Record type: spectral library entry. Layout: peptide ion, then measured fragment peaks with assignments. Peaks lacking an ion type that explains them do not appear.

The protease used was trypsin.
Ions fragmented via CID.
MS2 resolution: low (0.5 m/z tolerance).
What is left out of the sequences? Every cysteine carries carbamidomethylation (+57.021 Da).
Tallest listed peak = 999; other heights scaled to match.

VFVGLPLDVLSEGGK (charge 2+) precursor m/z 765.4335
247.05, 58 (b2)
403.14, 47 (b4)
477.02, 71 (y5)
488.19, 233 (a5)
516.11, 496 (b5)
517.08, 207 (b5 iso1)
590.08, 61 (y6)
642.40, 325 (y13++)
698.17, 180 (a7)
726.14, 59 (b7)
756.19, 69 (precursor-H2O++)
804.21, 54 (y8)
1014.19, 999 (y10)
1015.20, 756 (y10 iso1)
1053.39, 46 (b10)
1184.19, 192 (y12)
1185.38, 100 (y12 iso1)
Assignment confidence: 98%